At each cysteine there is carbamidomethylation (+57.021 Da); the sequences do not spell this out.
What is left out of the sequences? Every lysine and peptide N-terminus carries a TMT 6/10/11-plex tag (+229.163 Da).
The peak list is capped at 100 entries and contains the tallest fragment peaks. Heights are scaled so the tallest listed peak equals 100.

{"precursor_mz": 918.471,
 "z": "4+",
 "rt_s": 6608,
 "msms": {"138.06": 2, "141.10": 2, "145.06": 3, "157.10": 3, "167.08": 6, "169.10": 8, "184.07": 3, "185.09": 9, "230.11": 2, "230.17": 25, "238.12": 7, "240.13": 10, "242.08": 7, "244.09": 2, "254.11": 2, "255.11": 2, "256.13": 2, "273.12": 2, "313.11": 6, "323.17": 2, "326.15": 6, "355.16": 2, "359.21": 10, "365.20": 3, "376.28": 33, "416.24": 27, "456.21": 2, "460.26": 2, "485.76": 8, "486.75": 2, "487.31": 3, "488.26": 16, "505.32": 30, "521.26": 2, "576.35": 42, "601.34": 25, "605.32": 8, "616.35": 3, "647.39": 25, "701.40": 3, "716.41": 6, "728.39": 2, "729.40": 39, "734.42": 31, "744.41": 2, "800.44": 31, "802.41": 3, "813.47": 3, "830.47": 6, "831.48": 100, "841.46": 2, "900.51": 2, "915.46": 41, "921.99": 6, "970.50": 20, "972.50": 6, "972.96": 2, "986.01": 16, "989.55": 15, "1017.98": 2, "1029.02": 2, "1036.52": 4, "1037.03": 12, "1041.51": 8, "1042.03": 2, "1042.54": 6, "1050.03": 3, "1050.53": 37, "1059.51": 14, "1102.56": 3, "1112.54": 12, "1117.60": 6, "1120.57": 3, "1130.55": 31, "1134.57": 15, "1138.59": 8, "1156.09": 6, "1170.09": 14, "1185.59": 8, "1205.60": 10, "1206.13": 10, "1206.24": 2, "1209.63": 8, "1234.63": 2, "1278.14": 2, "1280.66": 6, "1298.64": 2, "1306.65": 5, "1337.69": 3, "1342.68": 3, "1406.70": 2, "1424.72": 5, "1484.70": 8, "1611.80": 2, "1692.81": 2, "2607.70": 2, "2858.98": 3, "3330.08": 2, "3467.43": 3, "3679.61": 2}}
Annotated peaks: 141.10 is int AP-CO, 145.06 is int GS, 157.10 is int SP-CO, 167.08 is int SP-H2O, 169.10 is int AP, 185.09 is int SP, 230.11 is int AAS, 230.17 is cleaved tag, 238.12 is int SAP-H2O, 240.13 is int APA, 244.09 is int AN(+0.98)G, 256.13 is int SAP, 273.12 is int AGSG, 355.16 is int PAAD, 359.21 is b1+, 376.28 is y1+, 416.24 is y6++, 456.21 is int PSAAE, 460.26 is a2+, 487.31 is y2-H2O+, 488.26 is b2+, 505.32 is y2+, 576.35 is y3+, 601.34 is b3+, 616.35 is int KEE, 647.39 is y4+, 701.40 is a4+, 716.41 is y5-H2O+, 729.40 is b4+, 734.42 is y5+, 800.44 is b5+, 813.47 is y6-H2O+, 831.48 is y6+, 841.46 is int PAADKE, 915.46 is b6+, 986.01 is b15++, 989.55 is y8+, 1041.51 is b8-H2O+, 1050.53 is b16++, 1059.51 is b8+, 1102.56 is a9+, 1112.54 is b9-H2O+, 1117.60 is y10+, 1130.55 is b9+, 1134.57 is b18++, 1170.09 is b19++, 1205.60 is b20++, 1298.64 is b11+, 1484.70 is b13+
Possible identities:
1. EELQAN(+0.98)GSAPAADKEEPAAAGSGAASPSAAEK [99%]
Mods: deamidation on N6 | Calculated mass: 3669.8578 Da | Explained intensity: 77% | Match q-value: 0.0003 | Protein's organism: Homo sapiens | Precursor neutral mass: 3669.855 Da

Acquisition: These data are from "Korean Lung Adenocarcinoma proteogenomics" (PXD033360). Biological source: Homo sapiens. Sample details: material: lung tissue; clinical group: never-smoker lung adenocarcinoma without EGFR or ALK alteration; extract: tryptic peptides, high-pH reversed-phase fraction, global proteome; fraction: 5. The protein sample was treated with trypsin for digestion. Run on Q Exactive, fragmented with HCD.